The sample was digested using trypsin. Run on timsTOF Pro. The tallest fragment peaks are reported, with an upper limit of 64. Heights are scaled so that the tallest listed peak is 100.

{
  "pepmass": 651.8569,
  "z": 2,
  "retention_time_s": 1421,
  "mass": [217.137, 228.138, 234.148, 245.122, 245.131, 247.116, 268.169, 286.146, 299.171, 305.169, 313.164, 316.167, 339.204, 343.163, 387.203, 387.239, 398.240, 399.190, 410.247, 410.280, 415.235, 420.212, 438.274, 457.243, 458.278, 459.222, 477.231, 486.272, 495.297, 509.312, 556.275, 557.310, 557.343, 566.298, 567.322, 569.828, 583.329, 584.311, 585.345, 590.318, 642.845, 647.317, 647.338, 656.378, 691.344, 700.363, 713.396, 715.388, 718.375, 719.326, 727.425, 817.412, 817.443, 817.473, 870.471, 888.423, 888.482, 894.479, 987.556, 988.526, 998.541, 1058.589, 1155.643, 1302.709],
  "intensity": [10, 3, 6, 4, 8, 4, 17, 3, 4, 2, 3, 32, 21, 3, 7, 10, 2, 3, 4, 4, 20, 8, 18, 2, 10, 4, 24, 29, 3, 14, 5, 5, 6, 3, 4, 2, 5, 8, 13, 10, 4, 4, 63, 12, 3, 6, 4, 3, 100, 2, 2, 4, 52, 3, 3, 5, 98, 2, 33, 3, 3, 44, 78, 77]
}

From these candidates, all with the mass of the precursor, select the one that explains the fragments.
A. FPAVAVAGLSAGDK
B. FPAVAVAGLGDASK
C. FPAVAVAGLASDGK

Final answer: B, FPAVAVAGLGDASK.

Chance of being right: 99%
Peak identities:
217.137,a2
234.148,y2
245.131,b2
268.169,internal PAV
299.171,internal AVAG
316.167,b3
339.204,internal PAVA
343.163,internal GLGD
387.239,a4
415.235,b4
420.212,y4
438.274,internal PAVAV
458.278,a5
459.222,y5-18
477.231,y5
486.272,b5
509.312,internal PAVAVA
585.345,b6
590.318,y6
642.845,parent-18^2+
647.338,y7
656.378,b7
700.363,y8-18
713.396,b8
718.375,y8
817.443,y9
870.471,y10-18
888.482,y10
987.556,y11
998.541,b11
1058.589,y12
1155.643,y13
1302.709,parent